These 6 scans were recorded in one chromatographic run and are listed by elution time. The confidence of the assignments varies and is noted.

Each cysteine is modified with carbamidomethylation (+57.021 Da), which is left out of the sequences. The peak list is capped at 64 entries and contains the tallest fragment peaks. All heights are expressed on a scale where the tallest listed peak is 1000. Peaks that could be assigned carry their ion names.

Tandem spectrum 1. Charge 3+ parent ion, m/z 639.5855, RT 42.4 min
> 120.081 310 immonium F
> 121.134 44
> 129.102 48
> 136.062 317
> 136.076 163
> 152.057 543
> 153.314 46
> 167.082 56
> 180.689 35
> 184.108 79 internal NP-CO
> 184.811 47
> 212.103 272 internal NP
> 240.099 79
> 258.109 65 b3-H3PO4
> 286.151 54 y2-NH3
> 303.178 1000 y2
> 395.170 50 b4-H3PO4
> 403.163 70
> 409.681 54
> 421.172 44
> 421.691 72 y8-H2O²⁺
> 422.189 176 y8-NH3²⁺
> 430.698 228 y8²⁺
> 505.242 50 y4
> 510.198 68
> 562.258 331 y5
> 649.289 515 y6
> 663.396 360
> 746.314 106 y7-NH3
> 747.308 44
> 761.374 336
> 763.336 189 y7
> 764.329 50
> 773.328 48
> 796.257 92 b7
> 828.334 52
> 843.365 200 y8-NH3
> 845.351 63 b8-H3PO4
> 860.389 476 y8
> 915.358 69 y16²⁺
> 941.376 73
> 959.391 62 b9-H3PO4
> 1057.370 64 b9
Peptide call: STS[+79.9663]HTSDFNPNSGSDQR (unlikely, 35%); or S[+79.9663]TSHTSDFNPNSGSDQR (unlikely, 25%); or ST[+79.9663]SHTSDFNPNSGSDQR (unlikely, 20%); or STSHTS[+79.9663]DFNPNSGSDQR (unlikely, 15%)
Too few site-determining ions to place the modification firmly.
Species: Homo sapiens

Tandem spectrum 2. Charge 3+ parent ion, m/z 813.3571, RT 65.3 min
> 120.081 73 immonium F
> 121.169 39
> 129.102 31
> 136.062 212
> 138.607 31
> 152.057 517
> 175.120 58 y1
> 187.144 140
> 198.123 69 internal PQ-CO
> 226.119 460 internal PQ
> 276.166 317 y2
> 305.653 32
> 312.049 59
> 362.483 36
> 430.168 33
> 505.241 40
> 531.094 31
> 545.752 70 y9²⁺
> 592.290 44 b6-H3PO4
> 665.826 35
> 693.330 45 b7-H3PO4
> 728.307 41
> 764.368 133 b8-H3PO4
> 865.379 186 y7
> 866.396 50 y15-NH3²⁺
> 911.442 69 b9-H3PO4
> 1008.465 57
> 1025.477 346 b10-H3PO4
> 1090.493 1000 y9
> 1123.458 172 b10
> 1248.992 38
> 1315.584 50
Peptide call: ASLNHS[+79.9663]TAFNPQPQSQMQDTR (possible, 40%); or AS[+79.9663]LNHSTAFNPQPQSQMQDTR (unlikely, 30%); or ASLNHST[+79.9663]AFNPQPQSQMQDTR (unlikely, 15%)
Too few site-determining ions to place the modification firmly.
Species: Homo sapiens

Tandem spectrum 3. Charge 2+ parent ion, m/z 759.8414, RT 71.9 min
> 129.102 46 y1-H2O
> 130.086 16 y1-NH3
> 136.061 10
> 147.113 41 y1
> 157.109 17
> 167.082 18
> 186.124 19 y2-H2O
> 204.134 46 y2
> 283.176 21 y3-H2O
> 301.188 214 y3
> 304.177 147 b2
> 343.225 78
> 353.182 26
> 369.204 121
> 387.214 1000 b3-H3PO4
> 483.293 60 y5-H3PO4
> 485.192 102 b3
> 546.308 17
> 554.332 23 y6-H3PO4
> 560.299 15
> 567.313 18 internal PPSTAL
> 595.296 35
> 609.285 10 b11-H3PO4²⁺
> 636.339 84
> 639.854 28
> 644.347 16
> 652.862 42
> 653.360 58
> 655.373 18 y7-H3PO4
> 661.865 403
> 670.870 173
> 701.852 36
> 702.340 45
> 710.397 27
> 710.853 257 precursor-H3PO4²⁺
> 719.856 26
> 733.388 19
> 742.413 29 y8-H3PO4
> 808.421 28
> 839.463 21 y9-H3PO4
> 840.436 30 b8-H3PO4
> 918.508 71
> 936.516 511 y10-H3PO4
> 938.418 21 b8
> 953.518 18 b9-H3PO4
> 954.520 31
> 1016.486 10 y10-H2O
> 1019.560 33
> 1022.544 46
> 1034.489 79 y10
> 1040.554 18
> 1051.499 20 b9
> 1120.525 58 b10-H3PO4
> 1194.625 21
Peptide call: RFT[+79.9663]PPSTALS[+79.9663]PGK (confident, 99%)
Precursor error: +0.1 ppm | Cleavages seen: 7 of 12 | Species: Homo sapiens

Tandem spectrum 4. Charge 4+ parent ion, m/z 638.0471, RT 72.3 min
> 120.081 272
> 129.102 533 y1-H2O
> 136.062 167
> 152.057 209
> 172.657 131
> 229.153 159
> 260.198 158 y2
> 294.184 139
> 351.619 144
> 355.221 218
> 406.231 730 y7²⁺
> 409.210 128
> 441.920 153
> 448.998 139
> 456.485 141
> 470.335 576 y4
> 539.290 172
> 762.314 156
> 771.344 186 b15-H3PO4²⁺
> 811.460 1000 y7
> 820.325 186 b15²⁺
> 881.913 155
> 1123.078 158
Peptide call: KVS[+79.9663]GDSSHTETTAEEVPEDPLLK (unlikely, 10%); or KVSGDS[+79.9663]SHTETTAEEVPEDPLLK (unlikely, 10%); or KVSGDSS[+79.9663]HTETTAEEVPEDPLLK (unlikely, 10%); or KVSGDSSHTETT[+79.9663]AEEVPEDPLLK (unlikely, 5%)
Too few site-determining ions to place the modification firmly.

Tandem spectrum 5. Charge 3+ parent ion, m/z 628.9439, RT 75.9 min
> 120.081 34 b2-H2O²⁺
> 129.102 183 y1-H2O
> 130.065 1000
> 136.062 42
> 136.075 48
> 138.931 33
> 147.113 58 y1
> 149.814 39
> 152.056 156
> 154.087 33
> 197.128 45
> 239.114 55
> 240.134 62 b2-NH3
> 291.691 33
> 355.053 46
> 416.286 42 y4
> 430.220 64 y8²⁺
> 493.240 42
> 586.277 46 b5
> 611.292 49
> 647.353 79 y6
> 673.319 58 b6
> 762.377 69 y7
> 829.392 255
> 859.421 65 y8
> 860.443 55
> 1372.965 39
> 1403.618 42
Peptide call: KQEAESWS[+79.9663]PDACLGVK (probable, 85%)
Precursor error: -1.4 ppm | Cleavages seen: 7 of 15 | Species: Homo sapiens

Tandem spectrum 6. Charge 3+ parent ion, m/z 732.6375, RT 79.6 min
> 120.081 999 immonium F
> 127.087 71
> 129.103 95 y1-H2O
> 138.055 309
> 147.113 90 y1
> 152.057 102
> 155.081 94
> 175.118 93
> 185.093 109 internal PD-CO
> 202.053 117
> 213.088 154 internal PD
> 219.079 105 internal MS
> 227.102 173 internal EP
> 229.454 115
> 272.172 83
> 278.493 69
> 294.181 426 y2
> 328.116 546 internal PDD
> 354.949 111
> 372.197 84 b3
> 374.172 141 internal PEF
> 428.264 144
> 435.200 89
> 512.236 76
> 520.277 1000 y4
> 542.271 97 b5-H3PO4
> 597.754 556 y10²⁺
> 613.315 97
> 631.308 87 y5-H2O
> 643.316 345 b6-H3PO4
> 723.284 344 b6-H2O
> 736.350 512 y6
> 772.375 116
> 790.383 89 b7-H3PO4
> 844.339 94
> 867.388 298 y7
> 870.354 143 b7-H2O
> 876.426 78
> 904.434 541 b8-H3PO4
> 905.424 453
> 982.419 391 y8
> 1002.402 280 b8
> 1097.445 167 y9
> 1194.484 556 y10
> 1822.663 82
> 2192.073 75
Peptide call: RSQS[+79.9663]TTFNPDDMSEPEFK (likely, 70%); or RSQST[+79.9663]TFNPDDMSEPEFK (unlikely, 20%); or RS[+79.9663]QSTTFNPDDMSEPEFK (unlikely, 5%)
Too few site-determining ions to place the modification firmly.
Species: Homo sapiens

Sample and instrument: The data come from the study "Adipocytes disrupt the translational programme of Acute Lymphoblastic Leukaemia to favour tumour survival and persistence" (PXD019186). Sample source (organism): Homo sapiens. Sample conditions: strain: Nalm-6; material: leukaemia cells isolated from co-culture; health: acute lymphoblastic leukaemia; medium: RPMI 1640 with 10% FBS; extract: phosphopeptides (TiO2 enrichment). Protein digestion was performed with trypsin. Spectra from Q Exactive, fragmentation method HCD.